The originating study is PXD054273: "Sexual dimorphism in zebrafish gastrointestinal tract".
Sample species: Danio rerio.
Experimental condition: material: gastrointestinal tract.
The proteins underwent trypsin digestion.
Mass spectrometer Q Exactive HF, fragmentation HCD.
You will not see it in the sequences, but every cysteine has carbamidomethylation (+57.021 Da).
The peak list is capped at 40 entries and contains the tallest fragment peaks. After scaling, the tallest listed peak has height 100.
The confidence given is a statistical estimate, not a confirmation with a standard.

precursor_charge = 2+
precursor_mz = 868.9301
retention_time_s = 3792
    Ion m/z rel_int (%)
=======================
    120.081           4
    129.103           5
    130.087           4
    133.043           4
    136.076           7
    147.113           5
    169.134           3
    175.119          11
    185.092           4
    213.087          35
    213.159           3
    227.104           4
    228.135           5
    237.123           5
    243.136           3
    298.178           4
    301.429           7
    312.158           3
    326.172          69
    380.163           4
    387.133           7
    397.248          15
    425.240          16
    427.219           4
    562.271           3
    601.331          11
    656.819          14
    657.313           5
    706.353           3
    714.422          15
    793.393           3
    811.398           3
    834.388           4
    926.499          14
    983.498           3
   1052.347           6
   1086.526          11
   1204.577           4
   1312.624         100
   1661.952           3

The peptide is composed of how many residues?
15 residues in total.

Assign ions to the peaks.
133.043 is immonium C(cam), 175.119 is y1, 185.092 is a2, 213.087 is b2, 213.159 is internal IV, 227.104 is internal PE, 298.178 is a3, 326.172 is b3, 387.133 is internal PEC, 397.248 is a4, 425.240 is b4, 427.219 is internal PLTD, 601.331 is y5, 656.819 is y11(2+), 706.353 is y12(2+), 714.422 is y6, 811.398 is y14-H2O(2+), 926.499 is y8, 1086.526 is y9, 1312.624 is y11

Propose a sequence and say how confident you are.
{"PDIVPECPDIPLTDR": "99%"}

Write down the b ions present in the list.
b2, b3 and b4.

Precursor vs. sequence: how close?
theoretical_mz=868.9298; error=+0.3 ppm.

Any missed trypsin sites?
No missed sites.

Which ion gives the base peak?
Peak at m/z 1312.624, assigned y11: the last 11 residues (PECPDIPLTDR), charge 1+.